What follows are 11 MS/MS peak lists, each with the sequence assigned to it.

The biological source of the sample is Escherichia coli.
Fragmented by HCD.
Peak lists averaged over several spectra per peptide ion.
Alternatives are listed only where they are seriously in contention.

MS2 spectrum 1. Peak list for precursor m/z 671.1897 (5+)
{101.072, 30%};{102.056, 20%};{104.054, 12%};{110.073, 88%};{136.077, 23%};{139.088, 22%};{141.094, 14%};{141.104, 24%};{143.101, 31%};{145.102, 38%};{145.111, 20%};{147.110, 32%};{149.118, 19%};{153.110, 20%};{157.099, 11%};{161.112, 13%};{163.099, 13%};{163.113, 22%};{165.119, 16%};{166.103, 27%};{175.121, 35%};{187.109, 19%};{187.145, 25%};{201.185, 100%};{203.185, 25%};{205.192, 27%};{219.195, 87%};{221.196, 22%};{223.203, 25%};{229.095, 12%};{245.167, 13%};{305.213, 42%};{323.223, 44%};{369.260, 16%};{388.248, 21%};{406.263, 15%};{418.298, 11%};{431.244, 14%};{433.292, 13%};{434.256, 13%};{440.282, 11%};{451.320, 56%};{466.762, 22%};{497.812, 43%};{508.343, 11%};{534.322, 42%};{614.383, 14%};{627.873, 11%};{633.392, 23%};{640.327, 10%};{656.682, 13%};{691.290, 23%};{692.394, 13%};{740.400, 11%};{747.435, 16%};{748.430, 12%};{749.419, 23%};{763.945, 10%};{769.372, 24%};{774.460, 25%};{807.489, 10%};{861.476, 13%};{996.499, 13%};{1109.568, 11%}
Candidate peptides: {"[+304.2054]-TQVNNAVSVDEK[+304.2054]DIEAFK[+304.2054]K[+304.2054]": 0.90}
Chemical formula: C120[13C]28H247N37[15N]4O45 | Theoretical neutral mass: 3350.9121 Da | Intensity explained: 20% | Protein: PTS system mannose-specific EIIAB component (manX, P69797)
Peak assignments: y1 = 451.320, y12^3 = 774.460, y13^3 = 807.489, b1 = 406.263, b2 = 534.322, b3 = 633.392, b4 = 747.435, b5 = 861.476, immonium Q = 101.072, immonium E = 102.056, cleaved tag = 305.213, b4 isotope = 748.430

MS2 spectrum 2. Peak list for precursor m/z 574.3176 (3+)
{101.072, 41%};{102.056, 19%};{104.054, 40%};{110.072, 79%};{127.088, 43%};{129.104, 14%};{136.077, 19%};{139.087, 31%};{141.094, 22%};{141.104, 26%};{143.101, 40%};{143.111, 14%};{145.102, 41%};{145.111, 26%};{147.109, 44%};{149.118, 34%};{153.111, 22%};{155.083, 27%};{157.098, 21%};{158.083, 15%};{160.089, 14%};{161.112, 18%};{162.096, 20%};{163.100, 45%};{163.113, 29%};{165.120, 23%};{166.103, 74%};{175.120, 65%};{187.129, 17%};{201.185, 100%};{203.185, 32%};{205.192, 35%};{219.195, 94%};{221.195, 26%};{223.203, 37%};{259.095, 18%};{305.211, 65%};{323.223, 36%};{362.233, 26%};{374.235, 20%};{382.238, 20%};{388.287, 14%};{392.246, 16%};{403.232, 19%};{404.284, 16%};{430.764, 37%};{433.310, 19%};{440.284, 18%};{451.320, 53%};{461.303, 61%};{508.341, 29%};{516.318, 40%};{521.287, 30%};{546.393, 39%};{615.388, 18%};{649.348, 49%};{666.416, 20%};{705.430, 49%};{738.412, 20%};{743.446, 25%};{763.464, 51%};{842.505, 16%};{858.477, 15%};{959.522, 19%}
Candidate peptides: {"[+304.2054]-SEQLTDQVLVER": 0.90}
Chemical formula: C66[13C]7H125N20[15N]O26 | Theoretical neutral mass: 1719.9310 Da | Intensity explained: 20% | Protein: ECF RNA polymerase sigma-E factor (rpoE, P0AGB6)
Peak assignments: y1 = 175.120, y3 = 403.232, y4 = 516.318, y5 = 615.388, y6 = 743.446, y7 = 858.477, y8 = 959.522, b1 = 392.246, b2 = 521.287, b3 = 649.348, immonium Q = 101.072, immonium E = 102.056, cleaved tag = 305.211

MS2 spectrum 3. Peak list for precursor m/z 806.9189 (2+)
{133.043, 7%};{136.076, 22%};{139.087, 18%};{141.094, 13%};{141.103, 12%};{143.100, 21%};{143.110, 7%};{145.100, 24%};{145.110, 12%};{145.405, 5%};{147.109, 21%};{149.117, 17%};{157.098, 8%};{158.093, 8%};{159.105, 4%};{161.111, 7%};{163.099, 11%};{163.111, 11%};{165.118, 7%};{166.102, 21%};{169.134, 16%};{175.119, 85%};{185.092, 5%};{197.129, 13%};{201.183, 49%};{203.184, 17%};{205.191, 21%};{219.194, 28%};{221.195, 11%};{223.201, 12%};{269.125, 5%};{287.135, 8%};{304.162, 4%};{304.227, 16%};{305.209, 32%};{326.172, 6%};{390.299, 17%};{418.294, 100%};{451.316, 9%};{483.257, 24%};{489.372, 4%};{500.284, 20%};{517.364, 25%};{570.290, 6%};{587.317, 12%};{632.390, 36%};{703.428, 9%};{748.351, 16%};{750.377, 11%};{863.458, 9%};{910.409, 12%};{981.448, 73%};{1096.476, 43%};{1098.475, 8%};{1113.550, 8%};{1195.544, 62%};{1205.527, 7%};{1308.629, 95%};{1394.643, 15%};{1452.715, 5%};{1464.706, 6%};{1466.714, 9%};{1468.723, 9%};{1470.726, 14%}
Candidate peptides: {"[+304.2054]-LVDAC[+57.0215]YSPVER": 0.99}
Chemical formula: C63[13C]7H113N18[15N]O22S | Theoretical neutral mass: 1611.8233 Da | Intensity explained: 55% | Protein: DNA-directed RNA polymerase subunit alpha (rpoA, P0A7Z4)
Peak assignments: y1 = 175.119, y2 = 304.162, y4 = 500.284, y5 = 587.317, y6 = 750.377, y7 = 910.409, y8 = 981.448, y9 = 1096.476, y10 = 1195.544, b1 = 418.294, b2 = 517.364, b3 = 632.390, b4 = 703.428, b5 = 863.458, b7 = 1113.550, y1-NH3 = 158.093, y2-NH3 = 287.135, y4-NH3 = 483.257, y5-NH3 = 570.290, a1 = 390.299, a2 = 489.372, internal-SP-CO = 157.098, internal-PV-CO = 169.134, internal-SP = 185.092, internal-PV = 197.129, internal-PVE = 326.172, immonium C(cam) = 133.043, immonium Y = 136.076, cleaved tag = 305.209

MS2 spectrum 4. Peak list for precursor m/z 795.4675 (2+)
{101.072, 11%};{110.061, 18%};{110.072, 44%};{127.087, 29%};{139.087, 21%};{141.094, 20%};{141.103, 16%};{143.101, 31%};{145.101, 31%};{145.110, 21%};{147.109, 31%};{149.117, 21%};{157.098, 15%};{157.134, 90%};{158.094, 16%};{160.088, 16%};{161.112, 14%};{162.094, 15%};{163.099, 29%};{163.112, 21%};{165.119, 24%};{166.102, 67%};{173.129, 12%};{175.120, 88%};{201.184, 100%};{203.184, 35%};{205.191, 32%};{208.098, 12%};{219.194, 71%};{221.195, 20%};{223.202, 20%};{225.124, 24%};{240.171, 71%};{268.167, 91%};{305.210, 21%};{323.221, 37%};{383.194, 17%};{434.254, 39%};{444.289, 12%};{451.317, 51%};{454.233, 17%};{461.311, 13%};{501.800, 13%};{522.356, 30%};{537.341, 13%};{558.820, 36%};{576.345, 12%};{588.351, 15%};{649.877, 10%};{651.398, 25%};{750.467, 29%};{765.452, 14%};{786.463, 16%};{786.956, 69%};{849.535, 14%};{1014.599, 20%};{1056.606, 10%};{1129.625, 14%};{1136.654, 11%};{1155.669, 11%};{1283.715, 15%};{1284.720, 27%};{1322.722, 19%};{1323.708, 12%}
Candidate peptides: {"[+304.2054]-RDALLENVTVR": 0.99}
Chemical formula: C61[13C]7H120N21[15N]O21 | Theoretical neutral mass: 1588.9204 Da | Intensity explained: 19% | Protein: Phosphoenolpyruvate carboxykinase (ATP) (pckA, P22259)
Peak assignments: y1 = 175.120, y5 = 588.351, y9 = 1014.599, y10 = 1129.625, b1 = 461.311, b2 = 576.345, b6^2 = 501.800, b7^2 = 558.820, y1-NH3 = 158.094, b9-H2O^2 = 649.877, prec-H2O^2 = 786.463, prec-NH3^2 = 786.956, cleaved tag = 305.210

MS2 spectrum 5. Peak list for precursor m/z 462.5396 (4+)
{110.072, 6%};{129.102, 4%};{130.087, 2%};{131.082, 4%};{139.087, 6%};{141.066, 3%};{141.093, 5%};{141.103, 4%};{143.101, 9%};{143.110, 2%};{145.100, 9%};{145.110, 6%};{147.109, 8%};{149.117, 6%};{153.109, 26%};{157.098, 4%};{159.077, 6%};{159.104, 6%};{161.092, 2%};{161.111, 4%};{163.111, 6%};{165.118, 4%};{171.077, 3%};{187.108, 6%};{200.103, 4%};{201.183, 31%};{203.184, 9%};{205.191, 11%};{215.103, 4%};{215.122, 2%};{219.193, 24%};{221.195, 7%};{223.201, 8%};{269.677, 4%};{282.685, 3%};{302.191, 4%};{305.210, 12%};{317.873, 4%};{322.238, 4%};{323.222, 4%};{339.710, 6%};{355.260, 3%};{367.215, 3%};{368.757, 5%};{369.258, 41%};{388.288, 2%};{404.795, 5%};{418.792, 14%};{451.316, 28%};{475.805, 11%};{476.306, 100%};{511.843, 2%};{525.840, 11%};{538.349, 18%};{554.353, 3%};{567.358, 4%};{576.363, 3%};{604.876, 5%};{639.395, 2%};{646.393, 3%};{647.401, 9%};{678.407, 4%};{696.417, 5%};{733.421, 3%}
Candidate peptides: {"[+304.2054]-K[+304.2054]VDVTGTSK[+304.2054]": 0.99}
Chemical formula: C60[13C]21H143N20[15N]3O24 | Theoretical neutral mass: 1846.1292 Da | Intensity explained: 50% | Protein: Large ribosomal subunit protein uL3 (rplC, P60438)
Peak assignments: y1 = 451.316, y2 = 538.349, y2^2 = 269.677, y3 = 639.395, y4 = 696.417, b1^2 = 369.258, b2^2 = 418.792, b3^2 = 476.306, b4^2 = 525.840, b5^2 = 576.363, b6^2 = 604.876, y4-H2O = 678.407, y4-H2O^2 = 339.710, b5-H2O^2 = 567.358, b7-H2O^2 = 646.393, internal-TG-CO = 131.082, internal-TG-H2O = 141.066, internal-TG = 159.077, internal-VD-CO = 187.108, internal-VD = 215.103, cleaved tag = 305.210

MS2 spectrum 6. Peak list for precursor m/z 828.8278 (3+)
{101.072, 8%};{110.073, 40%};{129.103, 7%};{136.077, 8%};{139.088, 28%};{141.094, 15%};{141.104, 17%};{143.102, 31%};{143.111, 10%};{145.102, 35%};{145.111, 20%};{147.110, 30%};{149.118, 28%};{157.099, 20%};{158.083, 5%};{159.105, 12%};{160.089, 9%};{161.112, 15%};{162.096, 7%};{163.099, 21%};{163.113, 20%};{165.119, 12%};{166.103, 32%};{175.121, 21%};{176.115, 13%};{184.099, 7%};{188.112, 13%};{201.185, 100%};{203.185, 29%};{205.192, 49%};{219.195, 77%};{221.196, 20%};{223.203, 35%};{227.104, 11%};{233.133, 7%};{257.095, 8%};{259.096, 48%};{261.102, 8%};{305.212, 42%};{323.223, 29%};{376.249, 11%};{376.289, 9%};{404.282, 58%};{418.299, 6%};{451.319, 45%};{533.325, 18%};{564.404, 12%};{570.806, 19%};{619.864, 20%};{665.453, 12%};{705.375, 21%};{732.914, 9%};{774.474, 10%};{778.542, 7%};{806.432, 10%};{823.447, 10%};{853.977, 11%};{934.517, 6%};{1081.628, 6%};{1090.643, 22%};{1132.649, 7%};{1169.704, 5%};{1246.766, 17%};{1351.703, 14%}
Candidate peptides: {"[+304.2054]-VEGDTK[+304.2054]PELELTLK[+304.2054]": 0.99}
Chemical formula: C90[13C]21H190N25[15N]3O34 | Theoretical neutral mass: 2483.4615 Da | Intensity explained: 21% | Protein: Small ribosomal subunit protein uS8 (rpsH, P0A7W7)
Peak assignments: y1 = 451.319, y2 = 564.404, y3 = 665.453, y4 = 778.542, y8 = 1246.766, b1 = 404.282, b2 = 533.325, b4 = 705.375, b6^2 = 619.864, b8^2 = 732.914, b10^2 = 853.977, a1 = 376.289, cleaved tag = 305.212

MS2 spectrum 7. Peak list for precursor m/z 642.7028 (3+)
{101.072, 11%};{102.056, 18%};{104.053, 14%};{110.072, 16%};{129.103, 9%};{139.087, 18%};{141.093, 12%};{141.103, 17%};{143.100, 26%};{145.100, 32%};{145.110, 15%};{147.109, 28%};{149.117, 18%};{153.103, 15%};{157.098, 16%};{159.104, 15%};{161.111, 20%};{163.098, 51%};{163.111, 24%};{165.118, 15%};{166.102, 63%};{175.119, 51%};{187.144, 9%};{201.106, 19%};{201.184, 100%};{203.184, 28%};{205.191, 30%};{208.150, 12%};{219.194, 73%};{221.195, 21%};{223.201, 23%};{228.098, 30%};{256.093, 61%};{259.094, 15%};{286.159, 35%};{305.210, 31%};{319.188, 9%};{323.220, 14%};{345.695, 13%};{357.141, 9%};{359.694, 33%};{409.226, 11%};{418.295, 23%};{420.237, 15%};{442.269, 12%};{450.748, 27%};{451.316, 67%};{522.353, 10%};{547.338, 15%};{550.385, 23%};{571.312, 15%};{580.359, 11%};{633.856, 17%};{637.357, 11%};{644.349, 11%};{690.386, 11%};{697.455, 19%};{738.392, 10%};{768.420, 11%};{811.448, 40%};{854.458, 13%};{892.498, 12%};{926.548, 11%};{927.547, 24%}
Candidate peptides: {"[+304.2054]-LEALREEQMAK[+304.2054]": 0.90}
Chemical formula: C69[13C]14H144N22[15N]2O25S | Theoretical neutral mass: 1925.0866 Da | Intensity explained: 15% | Protein: Glutamate--tRNA ligase (gltX, P04805)
Peak assignments: y1 = 451.316, y2 = 522.353, y9^2 = 690.386, b1 = 418.295, b2 = 547.338, b8^2 = 637.357, b10^2 = 738.392, immonium Q = 101.072, immonium E = 102.056, immonium M = 104.053, cleaved tag = 305.210

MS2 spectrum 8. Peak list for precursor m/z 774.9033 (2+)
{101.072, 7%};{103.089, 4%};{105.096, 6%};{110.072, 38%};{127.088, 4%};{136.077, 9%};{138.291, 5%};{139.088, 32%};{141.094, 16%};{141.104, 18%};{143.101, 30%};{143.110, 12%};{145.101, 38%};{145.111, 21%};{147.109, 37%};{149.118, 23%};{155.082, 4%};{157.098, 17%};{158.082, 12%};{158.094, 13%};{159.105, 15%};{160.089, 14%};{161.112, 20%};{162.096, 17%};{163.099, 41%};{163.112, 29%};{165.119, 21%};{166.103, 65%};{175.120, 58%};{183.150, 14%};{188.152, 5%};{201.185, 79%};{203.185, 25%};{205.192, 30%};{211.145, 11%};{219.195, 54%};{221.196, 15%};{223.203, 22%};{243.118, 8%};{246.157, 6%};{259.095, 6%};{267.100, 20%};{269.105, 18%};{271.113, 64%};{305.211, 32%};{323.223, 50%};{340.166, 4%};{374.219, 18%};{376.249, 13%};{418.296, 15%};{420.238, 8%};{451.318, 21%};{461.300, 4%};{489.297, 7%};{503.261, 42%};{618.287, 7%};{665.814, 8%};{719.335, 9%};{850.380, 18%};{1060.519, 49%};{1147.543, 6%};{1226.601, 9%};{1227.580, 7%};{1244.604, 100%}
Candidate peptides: {"[+304.2054]-PSPIMTDEQAR": 0.99}
Chemical formula: C58[13C]7H109N18[15N]O22S | Theoretical neutral mass: 1547.7920 Da | Intensity explained: 19% | Protein: Chaperone SurA (surA, P0ABZ6)
Peak assignments: y1 = 175.120, y2 = 246.157, y3 = 374.219, y4 = 503.261, y5 = 618.287, y6 = 719.335, y7 = 850.380, y9 = 1060.519, y10 = 1147.543, b2 = 489.297, y1-NH3 = 158.094, a2 = 461.300, immonium Q = 101.072, cleaved tag = 305.211

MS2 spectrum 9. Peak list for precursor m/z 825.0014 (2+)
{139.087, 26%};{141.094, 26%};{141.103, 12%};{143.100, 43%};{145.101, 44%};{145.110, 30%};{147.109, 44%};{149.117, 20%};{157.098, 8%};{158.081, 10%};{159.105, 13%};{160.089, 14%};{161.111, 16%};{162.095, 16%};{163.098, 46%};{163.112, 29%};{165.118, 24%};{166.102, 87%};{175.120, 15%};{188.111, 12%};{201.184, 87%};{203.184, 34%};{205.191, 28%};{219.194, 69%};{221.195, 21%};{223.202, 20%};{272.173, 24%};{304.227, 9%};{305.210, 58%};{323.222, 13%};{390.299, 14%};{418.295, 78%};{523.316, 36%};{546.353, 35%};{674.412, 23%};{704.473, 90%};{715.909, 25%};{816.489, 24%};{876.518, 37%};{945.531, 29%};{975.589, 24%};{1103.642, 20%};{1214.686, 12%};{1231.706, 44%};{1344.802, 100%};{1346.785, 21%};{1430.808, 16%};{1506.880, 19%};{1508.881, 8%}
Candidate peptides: {"[+304.2054]-LQQVGDK[+304.2054]PR": 0.99}
Chemical formula: C58[13C]14H125N21[15N]2O20 | Theoretical neutral mass: 1647.9882 Da | Intensity explained: 34% | Protein: Transcription termination/antitermination protein NusG (nusG, P0AFG0)
Peak assignments: y1 = 175.120, y2 = 272.173, y3 = 704.473, y5 = 876.518, y6 = 975.589, y7 = 1103.642, y8 = 1231.706, b1 = 418.295, b2 = 546.353, b3 = 674.412, b6 = 945.531, y8-NH3 = 1214.686, a1 = 390.299, prec-NH3^2 = 816.489, cleaved tag = 305.210

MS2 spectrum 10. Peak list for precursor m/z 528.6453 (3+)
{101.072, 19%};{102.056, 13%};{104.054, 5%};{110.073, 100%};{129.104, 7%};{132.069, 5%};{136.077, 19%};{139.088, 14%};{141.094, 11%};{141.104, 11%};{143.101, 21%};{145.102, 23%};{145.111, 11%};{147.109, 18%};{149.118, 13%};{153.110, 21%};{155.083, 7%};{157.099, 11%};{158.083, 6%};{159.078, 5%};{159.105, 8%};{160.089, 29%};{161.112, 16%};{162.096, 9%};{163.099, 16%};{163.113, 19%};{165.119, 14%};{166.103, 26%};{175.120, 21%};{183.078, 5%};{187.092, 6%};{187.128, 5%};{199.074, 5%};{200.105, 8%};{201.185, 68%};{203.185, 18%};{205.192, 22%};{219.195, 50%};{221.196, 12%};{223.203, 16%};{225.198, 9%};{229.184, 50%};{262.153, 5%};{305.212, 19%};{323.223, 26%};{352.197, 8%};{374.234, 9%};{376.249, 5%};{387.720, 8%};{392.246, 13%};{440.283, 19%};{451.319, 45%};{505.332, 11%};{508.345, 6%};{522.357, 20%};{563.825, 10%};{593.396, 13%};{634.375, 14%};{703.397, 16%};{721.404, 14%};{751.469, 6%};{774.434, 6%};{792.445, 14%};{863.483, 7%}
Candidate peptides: {"[+304.2054]-SLESAAQAAK[+304.2054]": 0.99}
Chemical formula: C54[13C]14H118N18[15N]2O22 | Theoretical neutral mass: 1582.9140 Da | Intensity explained: 21% | Protein: S-adenosylmethionine:tRNA ribosyltransferase-isomerase (queA, P0A7F9)
Peak assignments: y1 = 451.319, y2 = 522.357, y3 = 593.396, b1 = 392.246, b2 = 505.332, b3 = 634.375, b4 = 721.404, b5 = 792.445, b6 = 863.483, b4-H2O = 703.397, b5-H2O = 774.434, immonium Q = 101.072, immonium E = 102.056, cleaved tag = 305.212

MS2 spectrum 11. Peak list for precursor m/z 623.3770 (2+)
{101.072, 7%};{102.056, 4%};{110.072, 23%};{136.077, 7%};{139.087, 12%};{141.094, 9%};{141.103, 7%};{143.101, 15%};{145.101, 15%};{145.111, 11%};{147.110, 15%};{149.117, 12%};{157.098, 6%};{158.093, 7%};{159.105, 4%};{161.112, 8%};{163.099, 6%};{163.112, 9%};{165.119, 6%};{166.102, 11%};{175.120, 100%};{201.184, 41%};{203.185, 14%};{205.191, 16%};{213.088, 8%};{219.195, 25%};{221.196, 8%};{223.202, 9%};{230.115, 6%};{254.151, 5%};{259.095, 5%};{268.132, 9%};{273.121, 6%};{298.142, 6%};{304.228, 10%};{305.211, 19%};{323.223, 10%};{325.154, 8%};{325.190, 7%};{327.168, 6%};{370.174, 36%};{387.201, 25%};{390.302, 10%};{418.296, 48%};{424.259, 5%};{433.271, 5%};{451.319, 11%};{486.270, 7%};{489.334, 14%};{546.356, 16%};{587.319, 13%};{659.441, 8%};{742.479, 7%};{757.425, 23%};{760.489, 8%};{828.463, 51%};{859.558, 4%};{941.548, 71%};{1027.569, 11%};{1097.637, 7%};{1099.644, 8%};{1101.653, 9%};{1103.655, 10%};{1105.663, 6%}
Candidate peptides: {"[+304.2054]-LAGITVPDR": 0.99}
Chemical formula: C48[13C]7H96N15[15N]O16 | Theoretical neutral mass: 1244.7395 Da | Intensity explained: 44% | Protein: NADH-quinone oxidoreductase subunit C/D (nuoC, P33599)
Peak assignments: y1 = 175.120, y3 = 387.201, y4 = 486.270, y5 = 587.319, y7 = 757.425, y8 = 828.463, b1 = 418.296, b2 = 489.334, b3 = 546.356, b4 = 659.441, b5 = 760.489, b6 = 859.558, y1-NH3 = 158.093, y2-NH3 = 273.121, y3-NH3 = 370.174, b5-H2O = 742.479, a1 = 390.302, internal-PD = 213.088, cleaved tag = 305.211